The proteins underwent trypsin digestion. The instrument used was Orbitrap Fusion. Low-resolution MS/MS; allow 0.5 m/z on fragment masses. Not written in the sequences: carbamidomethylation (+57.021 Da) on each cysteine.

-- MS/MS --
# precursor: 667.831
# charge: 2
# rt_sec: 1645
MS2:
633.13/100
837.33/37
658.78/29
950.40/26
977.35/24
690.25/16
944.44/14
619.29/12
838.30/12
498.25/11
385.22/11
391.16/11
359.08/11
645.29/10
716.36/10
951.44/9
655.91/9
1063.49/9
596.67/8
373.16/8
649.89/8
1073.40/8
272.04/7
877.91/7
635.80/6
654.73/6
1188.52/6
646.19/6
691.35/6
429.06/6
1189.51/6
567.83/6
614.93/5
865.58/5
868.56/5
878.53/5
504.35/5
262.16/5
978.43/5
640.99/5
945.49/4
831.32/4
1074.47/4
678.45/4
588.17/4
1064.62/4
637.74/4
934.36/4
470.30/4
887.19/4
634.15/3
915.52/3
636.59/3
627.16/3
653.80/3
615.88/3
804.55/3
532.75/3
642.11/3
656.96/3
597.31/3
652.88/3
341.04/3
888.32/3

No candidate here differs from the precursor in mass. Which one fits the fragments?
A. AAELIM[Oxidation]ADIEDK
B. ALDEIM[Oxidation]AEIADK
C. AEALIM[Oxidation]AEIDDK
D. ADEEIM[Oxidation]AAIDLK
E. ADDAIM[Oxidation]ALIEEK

Answer: A

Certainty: 0.99
Annotation: 262.16 -> y2+ | 272.04 -> b3+ | 373.16 -> y3-H2O+ | 385.22 -> b4+ | 391.16 -> y3+ | 470.30 -> a5+ | 498.25 -> b5+ | 504.35 -> y4+ | 596.67 -> y10++ | 619.29 -> y5+ | 645.29 -> b6+ | 658.78 -> precursor-H2O++ | 690.25 -> y6+ | 691.35 -> y6+ isotope | 716.36 -> b7+ | 831.32 -> b8+ | 837.33 -> y7+ | 838.30 -> y7+ isotope | 944.44 -> b9+ | 945.49 -> b9+ isotope | 950.40 -> y8+ | 951.44 -> y8+ isotope | 1063.49 -> y9+ | 1064.62 -> y9+ isotope | 1073.40 -> b10+ | 1074.47 -> b10+ isotope | 1188.52 -> b11+ | 1189.51 -> b11+ isotope